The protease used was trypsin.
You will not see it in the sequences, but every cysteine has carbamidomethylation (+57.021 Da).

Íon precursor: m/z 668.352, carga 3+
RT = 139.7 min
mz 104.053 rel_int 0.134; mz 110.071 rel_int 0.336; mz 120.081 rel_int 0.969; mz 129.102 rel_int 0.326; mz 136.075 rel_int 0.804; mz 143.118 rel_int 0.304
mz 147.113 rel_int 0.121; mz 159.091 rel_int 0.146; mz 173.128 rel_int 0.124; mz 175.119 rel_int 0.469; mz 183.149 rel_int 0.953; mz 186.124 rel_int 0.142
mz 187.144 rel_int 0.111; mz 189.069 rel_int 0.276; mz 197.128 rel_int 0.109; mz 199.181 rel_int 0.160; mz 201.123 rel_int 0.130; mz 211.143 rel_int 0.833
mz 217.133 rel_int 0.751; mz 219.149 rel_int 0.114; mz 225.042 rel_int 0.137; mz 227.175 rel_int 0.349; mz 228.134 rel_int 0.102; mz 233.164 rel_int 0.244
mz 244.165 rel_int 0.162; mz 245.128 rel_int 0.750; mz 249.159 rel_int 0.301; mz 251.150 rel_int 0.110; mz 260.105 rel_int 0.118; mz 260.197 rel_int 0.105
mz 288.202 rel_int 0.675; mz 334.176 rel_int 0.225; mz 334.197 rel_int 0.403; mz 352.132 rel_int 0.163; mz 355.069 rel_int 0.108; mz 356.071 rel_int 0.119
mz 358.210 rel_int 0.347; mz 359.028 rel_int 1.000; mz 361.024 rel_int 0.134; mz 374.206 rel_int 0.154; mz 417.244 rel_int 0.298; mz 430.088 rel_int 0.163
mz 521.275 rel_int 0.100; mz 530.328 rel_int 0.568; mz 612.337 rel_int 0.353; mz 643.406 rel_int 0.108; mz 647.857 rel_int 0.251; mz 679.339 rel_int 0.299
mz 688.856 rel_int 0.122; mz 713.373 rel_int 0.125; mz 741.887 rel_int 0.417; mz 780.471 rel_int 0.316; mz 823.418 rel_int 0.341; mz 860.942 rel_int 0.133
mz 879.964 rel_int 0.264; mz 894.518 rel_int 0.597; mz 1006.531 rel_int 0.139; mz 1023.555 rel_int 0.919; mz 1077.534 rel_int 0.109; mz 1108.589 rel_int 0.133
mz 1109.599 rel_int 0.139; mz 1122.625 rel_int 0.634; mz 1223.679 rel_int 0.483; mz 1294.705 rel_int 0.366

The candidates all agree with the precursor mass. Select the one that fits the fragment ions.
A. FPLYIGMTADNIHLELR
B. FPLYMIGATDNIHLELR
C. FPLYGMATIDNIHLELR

(C)
The b and y ions that match come to 13 for A, 13 for B and 19 for C.

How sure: almost certain, 99%
Marked peaks:
imm F	120.08
internal PL-CO	183.15
internal PL	211.14
imm Y	136.08
a2	217.13
b2	245.13
y2	288.20
y9	1122.63
y7	894.52
y4	530.33
y10	1223.68
y1	175.12
y13++	741.89
y5++	334.20
y11	1294.71
y10++	612.34
b3	358.21
y14++	823.42
imm H	110.07
y6	780.47
y3	417.24
internal GM	189.07
y15++	879.96
y11++	647.86
internal LYG	334.18
internal YGM	352.13
internal PLY	374.21
imm M	104.05
y12++	713.37
internal GMA	260.11
internal IH	251.15
internal NI	228.13
b4	521.28